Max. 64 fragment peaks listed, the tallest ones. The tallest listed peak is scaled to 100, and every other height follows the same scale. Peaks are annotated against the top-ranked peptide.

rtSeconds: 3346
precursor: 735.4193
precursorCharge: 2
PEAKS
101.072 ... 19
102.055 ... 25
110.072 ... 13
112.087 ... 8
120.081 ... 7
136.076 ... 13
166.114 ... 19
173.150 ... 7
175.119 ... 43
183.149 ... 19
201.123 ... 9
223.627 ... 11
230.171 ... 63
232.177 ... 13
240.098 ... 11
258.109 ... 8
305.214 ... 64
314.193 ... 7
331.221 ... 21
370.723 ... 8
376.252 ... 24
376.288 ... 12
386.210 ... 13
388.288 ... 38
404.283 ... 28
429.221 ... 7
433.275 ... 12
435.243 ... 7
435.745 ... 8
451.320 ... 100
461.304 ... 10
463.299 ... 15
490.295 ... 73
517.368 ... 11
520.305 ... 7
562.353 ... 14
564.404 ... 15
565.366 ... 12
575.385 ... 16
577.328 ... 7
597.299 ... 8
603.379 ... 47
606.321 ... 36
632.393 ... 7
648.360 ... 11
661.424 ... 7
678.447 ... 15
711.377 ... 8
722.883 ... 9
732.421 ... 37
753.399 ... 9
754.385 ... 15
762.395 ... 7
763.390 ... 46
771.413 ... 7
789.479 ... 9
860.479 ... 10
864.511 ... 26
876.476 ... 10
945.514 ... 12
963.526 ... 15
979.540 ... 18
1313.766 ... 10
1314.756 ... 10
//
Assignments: {"immonium E": 102.055, "intact tag": 305.214, "y1": 451.320, "a1": 463.299, "y2": 565.366, "b2": 606.321, "y4-18": 789.479, "y5": 864.511, "y6": 979.540}
Peptide call: (tmtpro)-WDGLENK(tmtpro), probability 0.75; (tmtpro)-WDGELNK(tmtpro), probability 0.20
The peaks leave doubt about the order of one residue pair.
Probable co-eluting peptide: (tmtpro)-QSGADISISC(cam)IPIDDRR (3+, m/z 736.38): y1 175.119, y2 331.221, b2 520.305, b3 577.328, b4 648.360, b5 763.390, y6 771.413, b6 876.476

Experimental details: The sample originates from Arabidopsis thaliana. Sample conditions: material: seedlings; medium: MS solid medium. Enzyme: trypsin. Fragmentation: HCD; instrument: Q Exactive HF.